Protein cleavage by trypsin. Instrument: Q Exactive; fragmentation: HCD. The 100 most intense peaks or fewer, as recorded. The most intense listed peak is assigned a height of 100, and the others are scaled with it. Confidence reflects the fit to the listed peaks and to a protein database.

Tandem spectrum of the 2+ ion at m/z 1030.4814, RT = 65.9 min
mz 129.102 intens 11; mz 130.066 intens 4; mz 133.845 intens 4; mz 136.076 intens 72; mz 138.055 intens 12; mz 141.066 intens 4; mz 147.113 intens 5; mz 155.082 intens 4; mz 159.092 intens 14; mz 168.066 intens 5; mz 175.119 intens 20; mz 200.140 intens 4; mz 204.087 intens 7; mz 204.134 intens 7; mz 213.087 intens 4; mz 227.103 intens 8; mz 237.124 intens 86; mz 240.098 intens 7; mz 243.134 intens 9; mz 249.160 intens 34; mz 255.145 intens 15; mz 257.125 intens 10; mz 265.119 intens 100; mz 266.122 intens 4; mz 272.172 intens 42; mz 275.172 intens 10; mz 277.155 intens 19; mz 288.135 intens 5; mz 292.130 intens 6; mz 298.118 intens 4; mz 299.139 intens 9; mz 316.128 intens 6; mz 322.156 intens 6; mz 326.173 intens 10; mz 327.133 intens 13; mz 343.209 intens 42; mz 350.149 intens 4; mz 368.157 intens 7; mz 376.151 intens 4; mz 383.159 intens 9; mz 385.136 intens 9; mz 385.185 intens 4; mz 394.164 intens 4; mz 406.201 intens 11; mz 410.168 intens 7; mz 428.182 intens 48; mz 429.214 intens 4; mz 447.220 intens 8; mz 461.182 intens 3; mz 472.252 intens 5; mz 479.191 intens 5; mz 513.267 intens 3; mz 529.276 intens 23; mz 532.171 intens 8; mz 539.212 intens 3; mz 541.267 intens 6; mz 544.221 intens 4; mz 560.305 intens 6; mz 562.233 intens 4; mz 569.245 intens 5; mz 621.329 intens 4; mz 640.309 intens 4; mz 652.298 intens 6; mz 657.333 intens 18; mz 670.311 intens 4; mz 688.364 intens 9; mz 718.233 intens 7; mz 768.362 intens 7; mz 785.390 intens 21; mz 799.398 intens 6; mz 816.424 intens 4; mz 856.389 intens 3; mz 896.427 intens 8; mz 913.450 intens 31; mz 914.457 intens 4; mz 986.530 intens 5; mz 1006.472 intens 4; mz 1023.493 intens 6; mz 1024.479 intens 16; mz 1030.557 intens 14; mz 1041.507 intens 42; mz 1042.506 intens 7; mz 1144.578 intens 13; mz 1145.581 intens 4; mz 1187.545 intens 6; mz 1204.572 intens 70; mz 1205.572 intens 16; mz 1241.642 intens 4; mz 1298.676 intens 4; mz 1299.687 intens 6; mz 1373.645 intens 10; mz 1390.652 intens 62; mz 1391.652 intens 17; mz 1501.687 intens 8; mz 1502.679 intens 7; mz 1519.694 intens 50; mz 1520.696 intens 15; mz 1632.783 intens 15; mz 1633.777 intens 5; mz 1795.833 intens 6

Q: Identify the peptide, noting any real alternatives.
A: TYYIEWYQQQQGEAPR (99%)

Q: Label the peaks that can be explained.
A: {"136.076": "imm Y", "159.092": "imm W", "175.119": "y1", "237.124": "a2", "243.134": "int. IE", "249.160": "int. YI-CO", "255.145": "y2-NH3", "257.125": "int. QQ", "265.119": "b2", "266.122": "b2 isotope", "272.172": "y2", "277.155": "int. YI", "288.135": "int. EW-CO", "292.130": "int. YQ", "298.118": "int. EW-H2O", "299.139": "int. YY-CO", "316.128": "int. EW", "322.156": "int. WY-CO", "327.133": "int. YY", "343.209": "y3", "350.149": "int. WY", "385.185": "int. QQQ", "406.201": "int. YIE", "410.168": "b3-H2O", "428.182": "b3", "429.214": "int. IEW", "461.182": "int. EWY-H2O", "472.252": "y4", "479.191": "int. EWY", "513.267": "a4", "529.276": "y5", "541.267": "b4", "640.309": "y6-NH3", "652.298": "b5-H2O", "657.333": "y6", "670.311": "b5", "768.362": "y7-NH3", "785.390": "y7", "856.389": "b6", "896.427": "y8-NH3", "913.450": "y8", "914.457": "y8 isotope", "1023.493": "y9-H2O", "1024.479": "y9-NH3", "1041.507": "y9", "1042.506": "y9 isotope", "1187.545": "y10-NH3", "1204.572": "y10", "1205.572": "y10 isotope", "1390.652": "y11", "1391.652": "y11 isotope", "1501.687": "y12-H2O", "1502.679": "y12-H2O isotope", "1519.694": "y12", "1520.696": "y12 isotope", "1632.783": "y13", "1633.777": "y13 isotope", "1795.833": "y14"}

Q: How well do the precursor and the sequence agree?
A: We calculate m/z 1030.4791, so the error is +2.3 ppm.

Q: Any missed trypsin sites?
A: There are none.

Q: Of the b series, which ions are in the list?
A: b2, b3, b4, b5 and b6.